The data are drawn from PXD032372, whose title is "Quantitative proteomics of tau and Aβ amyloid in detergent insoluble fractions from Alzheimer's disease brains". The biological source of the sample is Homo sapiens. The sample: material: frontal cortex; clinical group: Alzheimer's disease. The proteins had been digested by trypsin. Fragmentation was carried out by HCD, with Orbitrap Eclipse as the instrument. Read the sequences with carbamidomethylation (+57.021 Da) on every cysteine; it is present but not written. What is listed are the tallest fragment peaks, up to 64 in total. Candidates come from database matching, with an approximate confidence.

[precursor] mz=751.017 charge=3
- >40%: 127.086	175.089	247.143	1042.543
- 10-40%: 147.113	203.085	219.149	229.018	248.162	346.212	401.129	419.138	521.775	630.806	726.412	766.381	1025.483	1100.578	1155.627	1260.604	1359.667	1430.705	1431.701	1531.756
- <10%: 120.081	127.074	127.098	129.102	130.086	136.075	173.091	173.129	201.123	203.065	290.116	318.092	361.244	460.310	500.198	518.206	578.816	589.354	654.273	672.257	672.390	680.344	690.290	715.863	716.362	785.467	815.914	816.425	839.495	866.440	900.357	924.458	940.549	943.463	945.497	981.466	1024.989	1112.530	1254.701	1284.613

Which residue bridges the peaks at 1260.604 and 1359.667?
gap=99.063; residue=valine (V); residue mass=99.068

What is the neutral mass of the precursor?
With 1.00728 as the proton mass, (m/z − 1.00728) × 3 = 2250.029 Da.

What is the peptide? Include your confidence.
AMSDDTVTAVCCTLHEVITK, probability 99%

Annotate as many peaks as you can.
y1-H2O 129.102
y1-NH3 130.086
y1 147.113
a2 175.089
b2 203.085
y2 248.162
b3 290.116
int. SDD 318.092
y3 361.244
int. SDDT 419.138
y4 460.310
y5 589.354
y10(2+) 630.806
y11(2+) 680.344
y12(2+) 715.863
y12(2+)+i 716.362
y6 726.412
y13(2+) 766.381
y14(2+) 815.914
y7 839.495
y15(2+) 866.440
y8 940.549
y17(2+) 981.466
y18(2+) 1024.989
y18(2+)+i 1025.483
y9 1100.578
y10 1260.604
y11 1359.667
y12 1430.705
y12+i 1431.701
y13 1531.756
Probably co-isolated: VFVLPCIQQIQR, 2+, precursor 750.92. Ions: b2 247.143, b3 346.212, y7 945.497, y8 1042.543, y9 1155.627, y10 1254.701